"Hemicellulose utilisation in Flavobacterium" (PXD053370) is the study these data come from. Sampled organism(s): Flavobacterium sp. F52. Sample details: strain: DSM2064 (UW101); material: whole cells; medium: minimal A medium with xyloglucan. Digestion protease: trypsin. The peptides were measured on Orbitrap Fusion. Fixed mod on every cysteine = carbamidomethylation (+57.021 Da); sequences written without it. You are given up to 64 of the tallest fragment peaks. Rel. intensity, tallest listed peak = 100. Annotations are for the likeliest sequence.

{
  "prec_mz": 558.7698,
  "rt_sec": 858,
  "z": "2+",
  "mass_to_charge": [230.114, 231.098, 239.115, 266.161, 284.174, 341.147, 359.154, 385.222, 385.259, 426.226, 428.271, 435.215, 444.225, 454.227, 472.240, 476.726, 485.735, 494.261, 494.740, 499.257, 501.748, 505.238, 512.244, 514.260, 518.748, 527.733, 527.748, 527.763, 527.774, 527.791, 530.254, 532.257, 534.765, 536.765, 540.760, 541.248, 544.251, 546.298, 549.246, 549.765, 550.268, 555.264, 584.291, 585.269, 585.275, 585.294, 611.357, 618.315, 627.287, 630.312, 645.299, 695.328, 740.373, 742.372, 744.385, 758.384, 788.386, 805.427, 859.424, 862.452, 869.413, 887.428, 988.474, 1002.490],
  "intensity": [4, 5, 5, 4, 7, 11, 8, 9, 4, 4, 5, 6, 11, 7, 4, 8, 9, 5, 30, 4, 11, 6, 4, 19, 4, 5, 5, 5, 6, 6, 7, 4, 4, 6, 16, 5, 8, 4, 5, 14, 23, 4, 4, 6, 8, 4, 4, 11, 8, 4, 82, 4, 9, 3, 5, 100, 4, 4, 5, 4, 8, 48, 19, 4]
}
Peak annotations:
y2 +HK 284.174
y3 +T 385.222
y4 +E 514.260
y5 +M 645.299
y6 +L 758.384
y7 +E 887.428
y7++ 444.225
y8 +T 988.474
y8++ 494.740
y9++ +A 530.254
b3 +GAT 230.114
b4 +E 359.154
b5 +L 472.240
y2-H2O 266.161
y5-H2O 627.287
y6-H2O 740.373
y7-H2O 869.413
y7-H2O++ 435.215
y8-H2O++ 485.735
b4-H2O 341.147
b5-H2O 454.227
b6-H2O 585.269
p-H2O++ 549.765
int. TE 231.098
int. TH 239.115
Best candidate: GATELMETHK, almost certain
Modified residues: none
Chemical formula: C46H77N13O17S
Mass error: -2.7 ppm
Intensity explained: 66%
Measured neutral mass: 1115.525 Da
Stretches of unproven order: H9-K10